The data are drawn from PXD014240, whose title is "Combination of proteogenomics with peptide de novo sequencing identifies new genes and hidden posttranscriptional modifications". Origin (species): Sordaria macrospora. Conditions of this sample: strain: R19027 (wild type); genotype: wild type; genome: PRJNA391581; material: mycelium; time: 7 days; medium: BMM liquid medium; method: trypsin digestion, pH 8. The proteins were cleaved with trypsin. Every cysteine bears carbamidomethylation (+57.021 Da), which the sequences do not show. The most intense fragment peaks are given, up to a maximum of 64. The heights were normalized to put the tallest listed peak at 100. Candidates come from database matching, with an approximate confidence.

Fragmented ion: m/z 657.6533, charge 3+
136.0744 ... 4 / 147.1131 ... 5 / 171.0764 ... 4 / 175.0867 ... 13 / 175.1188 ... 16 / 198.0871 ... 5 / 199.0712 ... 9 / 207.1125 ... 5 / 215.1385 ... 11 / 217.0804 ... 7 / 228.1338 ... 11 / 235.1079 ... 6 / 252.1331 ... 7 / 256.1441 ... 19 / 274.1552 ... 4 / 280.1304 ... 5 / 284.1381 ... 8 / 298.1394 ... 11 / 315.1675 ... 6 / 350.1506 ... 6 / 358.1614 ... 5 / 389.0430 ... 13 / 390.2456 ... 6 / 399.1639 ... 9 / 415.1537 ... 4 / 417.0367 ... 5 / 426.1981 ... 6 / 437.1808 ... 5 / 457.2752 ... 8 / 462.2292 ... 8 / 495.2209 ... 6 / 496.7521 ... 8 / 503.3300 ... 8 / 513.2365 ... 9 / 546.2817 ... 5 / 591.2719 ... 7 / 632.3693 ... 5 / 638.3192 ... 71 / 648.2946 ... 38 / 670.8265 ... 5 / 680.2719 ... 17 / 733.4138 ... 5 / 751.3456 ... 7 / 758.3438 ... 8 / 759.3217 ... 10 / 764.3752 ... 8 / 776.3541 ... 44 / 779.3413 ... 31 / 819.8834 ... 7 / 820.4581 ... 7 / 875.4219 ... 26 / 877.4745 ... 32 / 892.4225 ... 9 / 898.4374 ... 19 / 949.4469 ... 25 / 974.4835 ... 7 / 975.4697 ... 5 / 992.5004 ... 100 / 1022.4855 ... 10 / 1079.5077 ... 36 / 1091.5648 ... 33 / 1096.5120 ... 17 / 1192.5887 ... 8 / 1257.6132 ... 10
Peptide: GHAGGEGGGVLGFVQGETGER (strong, 90%)
Elemental formula: C82H127N27O30 | Calculated mass: 1969.9242 Da | Precursor error: +7.0 ppm | Cleavages seen: 10 of 20 | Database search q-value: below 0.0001 | Protein: WD40 repeat-like protein (SMACR_05993, A0A8S8ZQU4) | Residues whose order the peaks leave open: G1-G9, T18-E20
Fragment ions: y7 (776.3541), y6 (648.2946), y10 (1079.5077), b10 (779.3413), y8 (875.4219), b12 (949.4469), b13 (1096.5120), b9 (680.2719), y1 (175.1188), y7-NH3 (759.3217), y9 (1022.4855), b11 (892.4225), y4 (462.2292), y7-H2O (758.3438), y11 (1192.5887), a10 (751.3456), y5 (591.2719)